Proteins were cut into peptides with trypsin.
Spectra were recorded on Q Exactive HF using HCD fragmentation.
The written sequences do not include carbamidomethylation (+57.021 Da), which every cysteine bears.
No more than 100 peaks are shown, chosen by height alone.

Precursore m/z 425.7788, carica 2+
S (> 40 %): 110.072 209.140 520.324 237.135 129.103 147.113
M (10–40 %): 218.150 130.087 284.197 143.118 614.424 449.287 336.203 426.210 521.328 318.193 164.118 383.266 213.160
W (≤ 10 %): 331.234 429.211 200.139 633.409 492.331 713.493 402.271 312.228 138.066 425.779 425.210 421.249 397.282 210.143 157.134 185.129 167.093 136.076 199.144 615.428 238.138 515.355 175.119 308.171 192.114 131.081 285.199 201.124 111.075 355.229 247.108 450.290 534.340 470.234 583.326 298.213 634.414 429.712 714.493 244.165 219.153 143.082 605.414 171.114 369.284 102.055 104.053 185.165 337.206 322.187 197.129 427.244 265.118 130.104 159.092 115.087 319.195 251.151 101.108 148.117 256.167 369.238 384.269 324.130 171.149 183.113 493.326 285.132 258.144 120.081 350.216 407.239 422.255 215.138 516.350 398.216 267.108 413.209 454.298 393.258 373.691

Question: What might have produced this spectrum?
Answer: HVVLAIAK, 99%

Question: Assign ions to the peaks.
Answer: 101.108 (immonium K); 110.072 (immonium H); 111.075 (immonium H 13C); 129.103 (y1-H2O); 130.087 (y1-NH3); 147.113 (y1); 148.117 (y1 13C); 157.134 (int. LA-CO); 171.149 (int. VV-CO); 185.129 (int. LA); 185.165 (int. VL-CO); 199.144 (int. VV); 200.139 (y2-H2O); 201.124 (y2-NH3); 209.140 (a2); 210.143 (a2 13C); 213.160 (int. VL); 218.150 (y2); 219.153 (y2 13C); 237.135 (b2); 238.138 (b2 13C); 256.167 (int. AIA); 284.197 (int. VLA); 285.199 (int. VLA 13C); 298.213 (int. LAI); 312.228 (int. VVL); 318.193 (b3-H2O); 319.195 (b3-H2O 13C); 331.234 (y3); 336.203 (b3); 337.206 (b3 13C); 383.266 (int. VVLA); 384.269 (int. VVLA 13C); 397.282 (int. VLAI); 402.271 (y4); 425.779 (parent++); 449.287 (b4); 450.290 (b4 13C); 492.331 (a5); 515.355 (y5); 520.324 (b5); 521.328 (b5 13C); 605.414 (a6); 614.424 (y6); 615.428 (y6 13C); 633.409 (b6); 634.414 (b6 13C); 713.493 (y7); 714.493 (y7 13C)

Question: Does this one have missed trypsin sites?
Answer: The peptide contains none.

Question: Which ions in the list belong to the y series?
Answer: y1, y2, y3, y4, y5, y6 and y7.

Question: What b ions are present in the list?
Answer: b2, b3, b4, b5 and b6.